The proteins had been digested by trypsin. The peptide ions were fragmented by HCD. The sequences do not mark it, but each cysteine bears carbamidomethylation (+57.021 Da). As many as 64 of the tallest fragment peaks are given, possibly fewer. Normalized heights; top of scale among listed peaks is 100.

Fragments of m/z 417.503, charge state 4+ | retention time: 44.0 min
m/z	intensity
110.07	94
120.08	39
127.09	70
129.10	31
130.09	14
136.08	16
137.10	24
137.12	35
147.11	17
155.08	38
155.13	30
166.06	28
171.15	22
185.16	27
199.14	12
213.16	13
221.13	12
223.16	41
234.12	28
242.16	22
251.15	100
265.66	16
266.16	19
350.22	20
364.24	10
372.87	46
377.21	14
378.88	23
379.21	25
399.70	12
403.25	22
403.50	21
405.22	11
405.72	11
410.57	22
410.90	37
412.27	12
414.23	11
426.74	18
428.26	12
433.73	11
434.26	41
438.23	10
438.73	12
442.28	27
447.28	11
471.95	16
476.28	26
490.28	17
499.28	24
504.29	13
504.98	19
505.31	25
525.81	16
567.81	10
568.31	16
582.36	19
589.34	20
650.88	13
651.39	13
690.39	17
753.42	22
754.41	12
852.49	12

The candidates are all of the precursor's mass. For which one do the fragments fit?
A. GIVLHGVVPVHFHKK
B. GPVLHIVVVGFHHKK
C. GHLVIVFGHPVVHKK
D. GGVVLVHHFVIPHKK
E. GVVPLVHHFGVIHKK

The answer is B. Matched b and y ions stand at 2 for A, 15 for B, 2 for C, 2 for D and 2 for E.

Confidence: 0.99
Interpreted peaks: y1 147.11 | y3 412.27 | y6 753.42 | y6^2+ 377.21 | y7 852.49 | y7^2+ 426.74 | y8^2+ 476.28 | y9^2+ 525.81 | y10^2+ 582.36 | y11^2+ 650.88 | y11^3+ 434.26 | y12^3+ 471.95 | y13^3+ 504.98 | y14^4+ 403.25 | b2 155.08 | b5 504.29 | y1-H2O 129.10 | y1-NH3 130.09 | a2 127.09 | int. VLH 350.22 | Imm-H 110.07 | Imm-F 120.08 | y14^4+ isotope 403.50 | y13^3+ isotope 505.31 | y11^2+ isotope 651.39